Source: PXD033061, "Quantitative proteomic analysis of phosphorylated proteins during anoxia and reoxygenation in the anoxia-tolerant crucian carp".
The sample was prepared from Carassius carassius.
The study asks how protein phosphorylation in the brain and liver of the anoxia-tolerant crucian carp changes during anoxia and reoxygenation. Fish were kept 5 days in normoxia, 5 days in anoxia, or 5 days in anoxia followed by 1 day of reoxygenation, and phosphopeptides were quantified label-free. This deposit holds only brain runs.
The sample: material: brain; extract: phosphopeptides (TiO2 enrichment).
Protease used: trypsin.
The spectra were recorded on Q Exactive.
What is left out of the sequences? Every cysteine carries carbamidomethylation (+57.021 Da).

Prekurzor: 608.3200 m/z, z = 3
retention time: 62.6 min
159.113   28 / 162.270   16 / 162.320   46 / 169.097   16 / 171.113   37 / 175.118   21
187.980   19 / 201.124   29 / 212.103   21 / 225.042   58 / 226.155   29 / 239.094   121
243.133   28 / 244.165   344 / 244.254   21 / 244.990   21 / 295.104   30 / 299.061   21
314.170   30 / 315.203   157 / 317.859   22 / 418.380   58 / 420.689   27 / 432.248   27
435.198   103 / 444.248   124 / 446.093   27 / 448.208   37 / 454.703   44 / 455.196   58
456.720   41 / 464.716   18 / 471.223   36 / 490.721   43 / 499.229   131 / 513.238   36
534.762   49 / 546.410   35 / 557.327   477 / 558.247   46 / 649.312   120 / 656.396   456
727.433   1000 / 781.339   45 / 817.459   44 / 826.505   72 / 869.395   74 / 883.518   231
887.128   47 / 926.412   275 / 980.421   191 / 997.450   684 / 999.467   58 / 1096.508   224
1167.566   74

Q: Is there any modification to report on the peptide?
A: No, none to report.

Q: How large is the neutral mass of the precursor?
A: It is 1821.938 Da, since (m/z − 1.00728) × 3 gives that value.

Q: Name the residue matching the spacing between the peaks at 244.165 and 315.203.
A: The gap amounts to 71.038; the matching residue is alanine (A) at residue mass 71.037.

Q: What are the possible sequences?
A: APNTHFSNAGVAVLEAPK
Estimated confidence: 99%

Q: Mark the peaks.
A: [(169.097, "b2"), (171.113, "internal VA"), (212.103, "internal PN"), (226.155, "y2-H2O"), (243.133, "internal LE"), (244.165, "y2"), (314.170, "internal LEA"), (315.203, "y3"), (435.198, "b8++"), (444.248, "y4"), (490.721, "b10-NH3++"), (499.229, "b10++"), (557.327, "y5"), (656.396, "y6"), (727.433, "y7"), (826.505, "y8"), (869.395, "b8"), (883.518, "y9"), (980.421, "b10-NH3"), (997.450, "b10"), (1096.508, "b11"), (1167.566, "b12")]